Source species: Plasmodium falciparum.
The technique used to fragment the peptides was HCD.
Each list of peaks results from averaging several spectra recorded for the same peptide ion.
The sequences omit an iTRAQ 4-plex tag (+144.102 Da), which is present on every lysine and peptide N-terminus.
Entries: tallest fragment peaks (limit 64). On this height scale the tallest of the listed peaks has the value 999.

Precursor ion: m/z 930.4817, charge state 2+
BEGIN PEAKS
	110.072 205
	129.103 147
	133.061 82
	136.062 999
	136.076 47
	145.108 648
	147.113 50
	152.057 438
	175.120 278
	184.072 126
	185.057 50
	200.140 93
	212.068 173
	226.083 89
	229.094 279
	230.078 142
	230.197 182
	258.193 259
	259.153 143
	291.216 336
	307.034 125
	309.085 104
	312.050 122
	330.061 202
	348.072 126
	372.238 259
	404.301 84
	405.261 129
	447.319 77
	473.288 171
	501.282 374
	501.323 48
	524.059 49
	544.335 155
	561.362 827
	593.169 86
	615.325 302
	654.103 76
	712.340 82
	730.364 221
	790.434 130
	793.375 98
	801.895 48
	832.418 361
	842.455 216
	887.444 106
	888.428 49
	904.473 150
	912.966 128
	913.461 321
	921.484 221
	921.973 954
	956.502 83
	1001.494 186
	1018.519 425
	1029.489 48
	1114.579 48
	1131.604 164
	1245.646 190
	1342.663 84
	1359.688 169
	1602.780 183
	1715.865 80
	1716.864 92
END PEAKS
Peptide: INENNINNNDNKR (prob. 0.99)
PTMs: only the fixed ones
Molecular formula: C69[13C]6H126N26[15N]2O27
Backbone bonds with an ion: 11 of 12
Taxon: Plasmodium falciparum
Stretches of unproven order: N9-D10
Ions assigned: 145.108 (intact tag); 175.120 (y1); 229.094 (int NN); 230.078 (int ND); 230.197 (a1); 258.193 (b1); 372.238 (b2); 447.319 (y2); 473.288 (a3); 501.282 (b3); 544.335 (y3-17); 561.362 (y3); 615.325 (b4); 712.340 (b5-17); 790.434 (y5); 793.375 (y12-17^2); 801.895 (y12^2); 842.455 (b6); 887.444 (y6-17); 904.473 (y6); 921.484 (precursor-18^2); 921.973 (precursor-17^2); 956.502 (b7); 1001.494 (y7-17); 1018.519 (y7); 1114.579 (y8-17); 1131.604 (y8); 1245.646 (y9); 1342.663 (y10-17); 1359.688 (y10); 1602.780 (y12)